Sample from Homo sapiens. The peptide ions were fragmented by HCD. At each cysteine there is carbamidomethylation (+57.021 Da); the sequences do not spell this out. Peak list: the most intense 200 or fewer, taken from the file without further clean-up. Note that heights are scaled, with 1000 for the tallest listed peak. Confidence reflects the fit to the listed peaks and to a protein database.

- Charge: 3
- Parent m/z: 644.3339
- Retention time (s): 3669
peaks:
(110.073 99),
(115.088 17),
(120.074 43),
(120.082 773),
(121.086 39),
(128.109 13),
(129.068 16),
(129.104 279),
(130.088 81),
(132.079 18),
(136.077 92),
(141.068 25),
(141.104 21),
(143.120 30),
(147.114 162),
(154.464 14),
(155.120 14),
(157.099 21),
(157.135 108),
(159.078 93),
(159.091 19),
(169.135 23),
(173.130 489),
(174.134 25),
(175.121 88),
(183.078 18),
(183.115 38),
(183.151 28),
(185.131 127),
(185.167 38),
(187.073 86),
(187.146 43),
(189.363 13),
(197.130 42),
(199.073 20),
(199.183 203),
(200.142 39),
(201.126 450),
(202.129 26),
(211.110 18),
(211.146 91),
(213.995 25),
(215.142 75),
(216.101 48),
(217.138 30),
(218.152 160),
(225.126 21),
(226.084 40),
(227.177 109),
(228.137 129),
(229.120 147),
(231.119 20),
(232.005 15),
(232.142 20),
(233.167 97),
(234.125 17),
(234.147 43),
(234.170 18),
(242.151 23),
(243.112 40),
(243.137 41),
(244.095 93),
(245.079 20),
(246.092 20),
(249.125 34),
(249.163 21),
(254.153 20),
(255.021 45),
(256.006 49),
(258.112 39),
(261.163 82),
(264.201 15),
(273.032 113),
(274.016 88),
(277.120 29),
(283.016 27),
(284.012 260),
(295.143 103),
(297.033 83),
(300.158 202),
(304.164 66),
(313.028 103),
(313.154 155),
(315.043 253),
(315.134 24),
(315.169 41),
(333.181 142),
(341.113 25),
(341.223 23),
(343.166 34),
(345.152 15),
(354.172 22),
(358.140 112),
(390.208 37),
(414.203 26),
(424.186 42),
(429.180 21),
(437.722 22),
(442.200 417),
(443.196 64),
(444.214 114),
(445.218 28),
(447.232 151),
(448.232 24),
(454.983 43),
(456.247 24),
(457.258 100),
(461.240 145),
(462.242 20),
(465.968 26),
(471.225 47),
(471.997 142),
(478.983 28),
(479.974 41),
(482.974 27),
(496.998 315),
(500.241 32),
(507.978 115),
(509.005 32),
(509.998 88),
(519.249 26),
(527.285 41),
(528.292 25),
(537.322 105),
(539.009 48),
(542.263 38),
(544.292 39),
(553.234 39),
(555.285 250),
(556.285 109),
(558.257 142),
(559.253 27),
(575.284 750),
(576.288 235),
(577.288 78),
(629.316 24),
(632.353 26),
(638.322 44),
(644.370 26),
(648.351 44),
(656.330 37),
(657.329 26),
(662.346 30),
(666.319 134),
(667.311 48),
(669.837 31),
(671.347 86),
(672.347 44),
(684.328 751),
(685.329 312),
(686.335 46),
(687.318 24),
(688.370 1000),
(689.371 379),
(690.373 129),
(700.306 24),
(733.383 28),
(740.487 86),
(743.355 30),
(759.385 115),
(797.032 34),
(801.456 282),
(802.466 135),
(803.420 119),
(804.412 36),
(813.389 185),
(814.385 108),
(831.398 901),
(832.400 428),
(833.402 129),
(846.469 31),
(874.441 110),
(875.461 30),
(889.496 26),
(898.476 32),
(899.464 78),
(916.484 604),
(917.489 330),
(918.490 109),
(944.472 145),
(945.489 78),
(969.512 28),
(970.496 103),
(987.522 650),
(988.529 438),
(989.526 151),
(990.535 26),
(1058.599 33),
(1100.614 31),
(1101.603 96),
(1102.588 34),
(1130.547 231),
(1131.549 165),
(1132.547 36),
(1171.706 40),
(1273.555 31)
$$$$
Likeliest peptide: PSQELEFIADILNQDAK (confidence 0.99)
Modifications: none
Monoisotopic mass: 1929.9684 Da
Mass error: +5.9 ppm
Explained intensity: 73%
Cleavages seen: 14 of 16
From protein: Protein farnesyltransferase/geranylgeranyltransferase type-1 subunit alpha (FNTA, P49354)
Protein's organism: Homo sapiens
Order not shown by the fragments: P1-Q3
Assignments: 147.114: y1 +K, 218.152: y2 +A, 333.181: y3 +D, 461.240: y4 +Q, 575.284: y5 +N, 688.370: y6 +L, 801.456: y7 +I, 916.484: y8 +D, 987.522: y9 +A, 1100.614: y10 +I, 313.154: b3 +PSQ, 442.200: b4 +E, 555.285: b5 +L, 684.328: b6 +E, 831.398: b7 +F, 1130.547: b10 +IAD, 129.104: y1-H2O, 130.088: y1-NH3, 200.142: y2-H2O, 201.126: y2-NH3, 315.169: y3-H2O, 444.214: y4-NH3, 558.257: y5-NH3, 671.347: y6-NH3, 898.476: y8-H2O, 899.464: y8-NH3, 969.512: y9-H2O, 970.496: y9-NH3, 295.143: b3-H2O, 424.186: b4-H2O, 666.319: b6-H2O, 813.389: b7-H2O, 157.099: a2, 414.203: a4, 527.285: a5, 656.330: a6, 157.135: int(IA-CO), 159.078: int(AD-CO), 185.131: int(IA), 187.073: int(AD), 199.183: int(IL-CO), 215.142: int(EL-CO), 216.101: int(SQ), 225.126: int(EL-H2O), 227.177: int(IL), 228.137: int(LN), 229.120: int(DI), 233.167: int(FI-CO), 243.112: int(NQ), 243.137: int(EL), 244.095: int(QD), 249.125: int(EF-CO), 258.112: int(QE), 261.163: int(FI), 277.120: int(EF), 300.158: int(IAD), 315.134: int(QDA), 341.223: int(ILN), 358.140: int(NQD), 390.208: int(LEF), 429.180: int(NQDA), 447.232: int(FIAD), 456.247: int(DILN), 471.225: int(LNQD), 500.241: int(QELE), 519.249: int(ELEF), 120.082: immonium F, 121.086: immonium F isotope, 202.129: y2-NH3 isotope, 234.170: int(FI-CO) isotope, 445.218: y4-NH3 isotope, 448.232: int(FIAD) isotope, 462.242: y4 isotope, 528.292: a5 isotope, 556.285: b5 isotope, 576.288: y5 isotope, 577.288: y5 2nd isotope, 657.329: a6 isotope, 672.347: y6-NH3 isotope, 685.329: b6 isotope, 686.335: b6 2nd isotope, 689.371: y6 isotope, 690.373: y6 2nd isotope, 802.466: y7 isotope, 832.400: b7 isotope, 833.402: b7 2nd isotope, 917.489: y8 isotope, 918.490: y8 2nd isotope, 988.529: y9 isotope, 989.526: y9 2nd isotope, 990.535: y9 3rd isotope, 1131.549: b10 isotope, 1132.547: b10 2nd isotope